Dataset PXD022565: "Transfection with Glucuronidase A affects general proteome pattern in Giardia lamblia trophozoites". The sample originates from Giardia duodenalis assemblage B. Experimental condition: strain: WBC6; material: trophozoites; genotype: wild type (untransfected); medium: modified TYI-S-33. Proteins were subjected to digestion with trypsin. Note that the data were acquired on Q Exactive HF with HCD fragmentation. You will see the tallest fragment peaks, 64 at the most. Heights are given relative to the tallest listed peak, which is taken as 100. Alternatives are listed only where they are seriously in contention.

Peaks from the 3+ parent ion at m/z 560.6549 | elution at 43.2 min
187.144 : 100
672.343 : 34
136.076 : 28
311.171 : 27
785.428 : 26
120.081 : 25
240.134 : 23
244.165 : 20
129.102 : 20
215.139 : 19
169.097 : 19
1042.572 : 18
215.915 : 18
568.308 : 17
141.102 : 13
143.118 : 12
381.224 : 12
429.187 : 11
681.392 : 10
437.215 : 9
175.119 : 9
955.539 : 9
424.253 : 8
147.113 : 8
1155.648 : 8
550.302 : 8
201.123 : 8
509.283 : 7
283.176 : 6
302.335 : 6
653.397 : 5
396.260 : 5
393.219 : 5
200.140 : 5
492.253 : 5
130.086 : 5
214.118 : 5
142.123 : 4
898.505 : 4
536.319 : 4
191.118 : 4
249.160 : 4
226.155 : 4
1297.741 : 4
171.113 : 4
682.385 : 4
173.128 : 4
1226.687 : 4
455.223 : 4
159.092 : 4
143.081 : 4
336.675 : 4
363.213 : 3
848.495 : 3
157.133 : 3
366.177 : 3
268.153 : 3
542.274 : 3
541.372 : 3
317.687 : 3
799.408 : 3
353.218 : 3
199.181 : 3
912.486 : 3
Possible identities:
- TLPAAALSGIIYQHPK 0.99
PTMs: none | Explained intensity: 74% | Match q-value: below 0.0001 | Precursor neutral mass: 1678.943 Da
Peak assignments:
129.102  y1-18
130.086  y1-17
136.076  imm. Y
141.102  int PA-28
143.081  int AA
143.118  int GI-28
147.113  y1
169.097  int PA
171.113  int GI
173.128  int LS-28
187.144  a2
191.118  y3(2+)
201.123  int LS
214.118  int AAA
215.139  b2
226.155  y2-18
240.134  int PAA
244.165  y2
311.171  int PAAA
336.675  y5(2+)
353.218  int LPAA
363.213  y3-18
381.224  y3
393.219  y6(2+)
424.253  int PAAAL
429.187  int YQH
492.253  y4-17
509.283  y4
542.274  int IYQH
672.343  y5
785.428  y6
898.505  y7
955.539  y8
1042.572  y9
1155.648  y10
1226.687  y11
1297.741  y12